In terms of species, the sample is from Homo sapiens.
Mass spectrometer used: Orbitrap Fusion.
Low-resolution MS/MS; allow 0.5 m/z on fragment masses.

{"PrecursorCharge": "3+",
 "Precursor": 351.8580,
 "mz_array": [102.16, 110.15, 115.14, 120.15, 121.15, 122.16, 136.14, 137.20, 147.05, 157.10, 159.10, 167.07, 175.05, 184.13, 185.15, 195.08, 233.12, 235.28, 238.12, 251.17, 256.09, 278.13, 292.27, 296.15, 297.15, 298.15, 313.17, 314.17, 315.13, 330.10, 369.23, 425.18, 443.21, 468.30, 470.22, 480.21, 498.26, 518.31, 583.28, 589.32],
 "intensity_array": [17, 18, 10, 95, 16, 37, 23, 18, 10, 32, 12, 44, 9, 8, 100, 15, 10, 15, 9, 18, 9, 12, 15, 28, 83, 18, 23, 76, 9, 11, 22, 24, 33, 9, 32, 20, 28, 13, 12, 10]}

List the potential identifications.
#1 FR[Label:13C(6)15N(4)]PSLEER[Label:13C(6)15N(4)] (0.95)

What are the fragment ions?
{"185.15": "y1", "443.21": "y3", "498.26": "b4", "167.07": "y1-H2O", "425.18": "y3-H2O", "480.21": "b4-H2O", "296.15": "b2-H2O or y2-H2O", "314.17": "y2 or b2", "120.15": "Imm-F"}

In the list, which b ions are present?
b4.

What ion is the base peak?
m/z 185.15 = y1; the last residue (R), charge 1+.

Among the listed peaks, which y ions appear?
y1 and y3.